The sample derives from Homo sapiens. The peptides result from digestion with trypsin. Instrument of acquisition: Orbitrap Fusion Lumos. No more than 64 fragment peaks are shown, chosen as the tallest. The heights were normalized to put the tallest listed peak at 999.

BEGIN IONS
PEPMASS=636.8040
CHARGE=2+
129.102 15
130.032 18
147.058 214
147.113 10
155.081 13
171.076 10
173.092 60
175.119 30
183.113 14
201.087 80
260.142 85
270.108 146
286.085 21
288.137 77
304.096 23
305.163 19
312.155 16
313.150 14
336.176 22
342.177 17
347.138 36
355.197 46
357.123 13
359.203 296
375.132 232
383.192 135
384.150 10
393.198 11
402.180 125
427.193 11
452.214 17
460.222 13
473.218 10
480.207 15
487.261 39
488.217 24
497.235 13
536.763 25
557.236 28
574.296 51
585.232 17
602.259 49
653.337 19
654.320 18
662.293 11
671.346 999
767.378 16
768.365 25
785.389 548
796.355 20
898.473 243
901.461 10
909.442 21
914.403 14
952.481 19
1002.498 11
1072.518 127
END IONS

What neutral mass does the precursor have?
By the relation M = (m/z − 1.00728) × 2, M is 1271.593 Da.

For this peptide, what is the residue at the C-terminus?
That is arginine (R).

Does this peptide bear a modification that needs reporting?
Yes, it has propionamide on C3.

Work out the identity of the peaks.
175.119 is y1; 359.203 is y3; 487.261 is y4; 574.296 is y5; 671.346 is y6; 336.176 is y6^2+; 785.389 is y7; 393.198 is y7^2+; 898.473 is y8; 1072.518 is y9; 536.763 is y9^2+; 201.087 is b2; 375.132 is b3; 488.217 is b4; 602.259 is b5; 914.403 is b8; 342.177 is y3-NH3; 653.337 is y6-H2O; 654.320 is y6-NH3; 767.378 is y7-H2O; 768.365 is y7-NH3; 357.123 is b3-H2O; 585.232 is b5-NH3; 173.092 is a2; 347.138 is a3; 460.222 is a4; 260.142 is int. C[+71.0371]L-CO; 286.085 is int. EC[+71.0371]-H2O; 288.137 is int. C[+71.0371]L; 304.096 is int. EC[+71.0371]; 313.150 is int. PSQ; 402.180 is int. C[+71.0371]LN; 427.193 is int. NPSQ; 497.235 is int. PSQPS

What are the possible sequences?
AEC[+71.0371]LNPSQPSR (confidence 90%)

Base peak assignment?
m/z 671.346: y6, the last 6 residues (PSQPSR), charge 1+.

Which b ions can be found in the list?
b2, b3, b4, b5 and b8.

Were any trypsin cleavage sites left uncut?
No, none.